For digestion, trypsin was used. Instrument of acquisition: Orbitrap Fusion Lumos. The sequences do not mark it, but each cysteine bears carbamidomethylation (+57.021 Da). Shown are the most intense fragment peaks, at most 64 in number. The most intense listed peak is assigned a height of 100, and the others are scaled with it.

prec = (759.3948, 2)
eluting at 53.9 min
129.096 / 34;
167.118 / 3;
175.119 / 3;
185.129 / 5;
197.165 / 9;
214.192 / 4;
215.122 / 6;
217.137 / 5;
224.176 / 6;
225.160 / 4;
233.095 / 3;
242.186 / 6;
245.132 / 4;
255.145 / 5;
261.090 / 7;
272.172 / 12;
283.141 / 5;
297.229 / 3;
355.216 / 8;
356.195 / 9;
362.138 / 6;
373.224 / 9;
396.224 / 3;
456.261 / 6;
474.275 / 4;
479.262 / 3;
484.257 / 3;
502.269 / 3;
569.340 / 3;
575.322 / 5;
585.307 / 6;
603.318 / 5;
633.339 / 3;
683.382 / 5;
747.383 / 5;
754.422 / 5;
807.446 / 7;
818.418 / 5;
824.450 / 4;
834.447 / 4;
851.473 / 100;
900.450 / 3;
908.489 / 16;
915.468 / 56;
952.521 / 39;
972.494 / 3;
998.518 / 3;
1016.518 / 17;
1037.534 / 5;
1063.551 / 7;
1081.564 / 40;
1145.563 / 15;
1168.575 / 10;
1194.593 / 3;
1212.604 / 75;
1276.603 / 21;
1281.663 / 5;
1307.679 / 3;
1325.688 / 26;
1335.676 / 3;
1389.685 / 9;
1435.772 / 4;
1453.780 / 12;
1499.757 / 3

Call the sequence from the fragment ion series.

Precursor m/z 759.3948 at 2+ works out to 1516.775 Da neutral mass.

y ladder (C-terminus first), start = water + proton (19.018):
y1 175.119: +156.101 = R
y2 272.172: +97.053 = P
y? 633.339: +361.167 = residues not identified by this step
y? 747.383: +114.044 = N
y? 818.418: +71.035 = A
y? 915.468: +97.050 = P
y? 1016.518: +101.050 = T
y? 1276.603: +260.085 = a gap that may be E + M (this step gives no order)
y? 1389.685: +113.082 = L/I
Delta (MH+ - last y): 128.10 = K

b fragments, read from the N-terminus, starting with one proton (1.007):
b2 242.186: +241.179 = a gap that may be K + L/I (this step gives no order)
b3 373.224: +131.038 = M
b4 502.269: +129.045 = E
b5 603.318: +101.049 = T
b? 1145.563: +542.245 = residues not identified by this step
The gap from the last b ion to the whole peptide (MH+, less water) is 354.21, which corresponds to residues not identified by this step

Given the precursor mass, the b ion at 1145.563 and the y ion at 633.339 break bonds that are 260.11 apart: a gap that may be L/I + M(+15.99), or P + Y (this step gives no order)
Given the precursor mass, the b ion at 1145.563 and the y ion at 272.172 break bonds that are 101.05 apart: T

Partial sequence: KLMETPAN[gap 260.11]TPR. L is written for L/I.

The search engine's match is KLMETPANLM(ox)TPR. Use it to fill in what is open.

260.11: LM(ox), 260.119 by calculation
The whole peptide comes to 1516.774 Da, against 1516.775 measured.

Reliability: 99%
Fragment ions:
y1	175.119
a2	214.192
b2-H2O	224.176
b2-NH3	225.160
b2	242.186
y2-NH3	255.145
y2	272.172
int PAN	283.141
b3-H2O	355.216
int MET	362.138
b3	373.224
int PANL	396.224
a4	474.275
b4-H2O	484.257
b4	502.269
y5-CH4SO	569.340
a5	575.322
b5-H2O	585.307
b5	603.318
y5	633.339
y6-CH4SO	683.382
y6	747.383
y7-CH4SO	754.422
y7	818.418
y8-CH4SO	851.473
y8	915.468
y9-CH4SO	952.521
y9	1016.518
y10-CH4SO	1081.564
b10	1145.563
y11-CH4SO	1212.604
y11	1276.603
y12-CH4SO	1325.688
y12	1389.685